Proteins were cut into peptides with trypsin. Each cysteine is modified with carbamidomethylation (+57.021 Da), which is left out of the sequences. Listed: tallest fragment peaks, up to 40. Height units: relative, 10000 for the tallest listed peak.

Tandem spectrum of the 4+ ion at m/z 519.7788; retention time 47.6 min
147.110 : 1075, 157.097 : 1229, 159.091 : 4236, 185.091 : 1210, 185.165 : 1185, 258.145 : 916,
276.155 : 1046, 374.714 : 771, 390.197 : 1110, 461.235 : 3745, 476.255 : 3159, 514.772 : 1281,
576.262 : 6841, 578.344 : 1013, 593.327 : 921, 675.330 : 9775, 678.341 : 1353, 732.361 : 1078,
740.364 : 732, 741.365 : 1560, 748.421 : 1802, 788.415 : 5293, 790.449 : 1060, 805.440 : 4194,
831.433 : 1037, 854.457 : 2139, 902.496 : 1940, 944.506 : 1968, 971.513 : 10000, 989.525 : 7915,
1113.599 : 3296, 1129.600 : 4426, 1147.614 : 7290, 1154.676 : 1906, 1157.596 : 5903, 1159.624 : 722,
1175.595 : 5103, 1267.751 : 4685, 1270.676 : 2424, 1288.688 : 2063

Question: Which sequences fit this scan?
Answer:
  RLNHINGPSWLIVDANEK [99%]

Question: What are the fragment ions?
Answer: b9-H2O = 971.513, y6 = 675.330, b9 = 989.525, a10 = 1147.614, y5 = 576.262, b10-H2O = 1157.596, y7 = 788.415, b10 = 1175.595, W immonium = 159.091, b7 = 805.440, y4 = 461.235, b11-H2O = 1270.676, b11 = 1288.688, b8 = 902.496, b6 = 748.421, int(PS-CO) = 157.097, int(PS) = 185.091, y3 = 390.197, y1 = 147.110, y2 = 276.155, y2-H2O = 258.145, b6^2+ = 374.714

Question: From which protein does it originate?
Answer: Amine oxidase domain-containing protein (SMACR_02507, A0A8S8ZV60), residues 23 to 40.

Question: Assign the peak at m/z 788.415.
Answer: At m/z 788.415 the ion is y7, which denotes the last 7 residues (IVDANEK), charge 1+.